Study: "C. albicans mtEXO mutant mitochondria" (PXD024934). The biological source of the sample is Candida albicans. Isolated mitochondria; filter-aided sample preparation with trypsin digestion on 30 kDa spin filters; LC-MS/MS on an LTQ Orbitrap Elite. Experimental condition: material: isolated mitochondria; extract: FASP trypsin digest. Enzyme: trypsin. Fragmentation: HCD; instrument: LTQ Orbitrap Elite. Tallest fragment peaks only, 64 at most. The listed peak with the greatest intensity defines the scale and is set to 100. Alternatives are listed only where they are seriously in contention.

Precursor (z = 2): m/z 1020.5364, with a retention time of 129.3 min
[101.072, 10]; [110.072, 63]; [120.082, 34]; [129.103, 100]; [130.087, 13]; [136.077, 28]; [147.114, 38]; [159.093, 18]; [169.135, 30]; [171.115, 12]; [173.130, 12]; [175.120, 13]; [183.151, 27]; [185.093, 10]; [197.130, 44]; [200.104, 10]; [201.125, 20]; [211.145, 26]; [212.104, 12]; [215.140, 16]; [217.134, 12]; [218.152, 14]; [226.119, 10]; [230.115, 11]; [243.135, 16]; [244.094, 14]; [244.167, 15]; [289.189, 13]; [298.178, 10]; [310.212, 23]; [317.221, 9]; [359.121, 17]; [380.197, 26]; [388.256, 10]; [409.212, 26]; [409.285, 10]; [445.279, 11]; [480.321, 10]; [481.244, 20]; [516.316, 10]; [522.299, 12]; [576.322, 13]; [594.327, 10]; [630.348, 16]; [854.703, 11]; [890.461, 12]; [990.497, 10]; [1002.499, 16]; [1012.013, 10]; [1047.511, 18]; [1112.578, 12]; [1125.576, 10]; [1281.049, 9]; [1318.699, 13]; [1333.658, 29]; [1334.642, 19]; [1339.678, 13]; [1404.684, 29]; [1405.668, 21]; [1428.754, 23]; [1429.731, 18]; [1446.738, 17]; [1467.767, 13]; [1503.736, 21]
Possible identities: {"IEHTIETTLEELDQAVAK": 0.99}
Modified residues: none; Calculated mass: 2039.0423 Da; Explained intensity: 37%; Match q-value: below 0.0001; From protein: Acyl-coenzyme A oxidase (POX1-3, Q5AJD9); Protein's organism: Candida albicans; Stretches of unproven order: I1-E2, E6-D13
What each peak is: 147.114 -> y1, 218.152 -> y2, 317.221 -> y3, 388.256 -> y4, 516.316 -> y5, 1446.738 -> y13, 243.135 -> b2, 380.197 -> b3, 481.244 -> b4, 594.327 -> b5, 129.103 -> y1-H2O, 130.087 -> y1-NH3, 201.125 -> y2-NH3, 1429.731 -> y13-NH3, 890.461 -> y16-H2O^2, 576.322 -> b5-H2O, 215.140 -> a2, 1012.013 -> parent-NH3^2, 101.072 -> immonium Q, 110.072 -> immonium H